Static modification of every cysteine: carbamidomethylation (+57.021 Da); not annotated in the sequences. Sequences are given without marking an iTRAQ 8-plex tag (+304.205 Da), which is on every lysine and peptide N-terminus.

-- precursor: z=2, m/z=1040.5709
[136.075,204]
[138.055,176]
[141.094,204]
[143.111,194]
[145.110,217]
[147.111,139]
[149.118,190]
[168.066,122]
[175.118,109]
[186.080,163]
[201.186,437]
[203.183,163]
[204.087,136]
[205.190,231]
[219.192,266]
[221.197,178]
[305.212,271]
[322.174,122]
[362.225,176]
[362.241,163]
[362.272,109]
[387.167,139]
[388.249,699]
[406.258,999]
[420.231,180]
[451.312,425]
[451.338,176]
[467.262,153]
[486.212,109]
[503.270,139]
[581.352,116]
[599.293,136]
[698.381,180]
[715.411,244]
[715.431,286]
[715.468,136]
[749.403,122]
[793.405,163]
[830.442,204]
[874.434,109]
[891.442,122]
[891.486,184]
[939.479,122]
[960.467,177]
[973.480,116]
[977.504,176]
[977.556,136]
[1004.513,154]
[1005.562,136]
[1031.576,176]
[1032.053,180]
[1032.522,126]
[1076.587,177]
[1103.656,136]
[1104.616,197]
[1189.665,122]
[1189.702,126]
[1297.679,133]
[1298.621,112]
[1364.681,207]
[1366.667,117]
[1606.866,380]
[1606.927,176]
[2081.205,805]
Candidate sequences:
- TPSSDVLVFDYTK - near certain
PTMs: only the fixed ones
Theoretical neutral mass: 2079.1349 Da
Backbone bonds with an ion: 7 of 12
Annotated peaks: {"b1": 406.258, "y1": 451.312, "y3": 715.431, "cleaved tag": 305.212, "imm. Y": 136.075, "y4": 830.442, "b6": 891.486, "parent-NH3^2": 1032.053, "y6": 1076.587, "y5": 977.504, "parent-H2O^2": 1031.576, "y7": 1189.665, "int(PSSDV)": 486.212}

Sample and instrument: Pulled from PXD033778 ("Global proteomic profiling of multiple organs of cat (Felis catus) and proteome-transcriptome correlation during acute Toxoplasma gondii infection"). The sample was sourced from Felis catus. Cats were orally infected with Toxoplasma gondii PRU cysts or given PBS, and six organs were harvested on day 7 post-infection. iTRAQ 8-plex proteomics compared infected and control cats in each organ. The peptides come from proteins digested with trypsin. Note that the instrument was TripleTOF 5600.